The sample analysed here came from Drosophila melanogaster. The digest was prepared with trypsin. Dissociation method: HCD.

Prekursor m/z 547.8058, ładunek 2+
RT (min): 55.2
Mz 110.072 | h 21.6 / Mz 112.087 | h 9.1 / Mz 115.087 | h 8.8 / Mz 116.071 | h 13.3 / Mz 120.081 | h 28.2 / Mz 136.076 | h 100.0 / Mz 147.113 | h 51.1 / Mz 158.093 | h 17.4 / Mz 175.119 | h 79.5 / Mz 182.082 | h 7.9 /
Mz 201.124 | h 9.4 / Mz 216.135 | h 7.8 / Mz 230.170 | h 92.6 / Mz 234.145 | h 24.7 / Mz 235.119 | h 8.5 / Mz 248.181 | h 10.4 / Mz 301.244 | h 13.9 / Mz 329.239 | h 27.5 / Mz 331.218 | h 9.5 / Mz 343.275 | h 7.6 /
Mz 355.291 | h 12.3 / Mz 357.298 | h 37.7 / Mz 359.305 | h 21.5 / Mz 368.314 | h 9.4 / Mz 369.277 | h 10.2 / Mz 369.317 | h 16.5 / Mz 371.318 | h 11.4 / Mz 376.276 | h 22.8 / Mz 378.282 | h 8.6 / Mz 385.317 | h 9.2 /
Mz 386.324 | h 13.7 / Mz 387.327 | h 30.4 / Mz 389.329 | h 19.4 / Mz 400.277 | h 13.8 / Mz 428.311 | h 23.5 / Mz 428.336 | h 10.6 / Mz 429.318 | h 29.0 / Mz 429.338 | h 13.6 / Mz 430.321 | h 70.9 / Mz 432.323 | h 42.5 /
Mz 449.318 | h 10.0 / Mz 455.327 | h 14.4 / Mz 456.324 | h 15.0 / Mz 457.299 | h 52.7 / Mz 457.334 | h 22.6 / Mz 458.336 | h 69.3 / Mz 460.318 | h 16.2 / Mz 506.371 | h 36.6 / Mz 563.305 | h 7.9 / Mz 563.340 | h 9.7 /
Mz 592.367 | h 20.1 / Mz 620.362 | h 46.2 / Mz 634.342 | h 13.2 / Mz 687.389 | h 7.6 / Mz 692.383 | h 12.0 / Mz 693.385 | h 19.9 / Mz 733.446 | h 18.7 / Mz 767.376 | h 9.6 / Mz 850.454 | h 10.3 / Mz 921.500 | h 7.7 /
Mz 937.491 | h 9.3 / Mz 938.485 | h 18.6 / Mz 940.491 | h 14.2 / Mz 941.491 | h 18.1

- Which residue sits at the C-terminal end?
  Arginine, i.e. R.

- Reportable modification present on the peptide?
  Yes - a TMT 6/10/11-plex tag on the N-terminus.

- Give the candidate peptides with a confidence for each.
  (+229.16)-VAYEIDR (90%)

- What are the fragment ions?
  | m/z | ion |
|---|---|
| 112.087 | immonium R-NH3 |
| 136.076 | immonium Y |
| 158.093 | y1-NH3 |
| 175.119 | y1 |
| 230.170 | intact tag |
| 301.244 | a1 |
| 329.239 | b1 |
| 400.277 | b2 |
| 563.340 | b3 |
| 692.383 | b4 |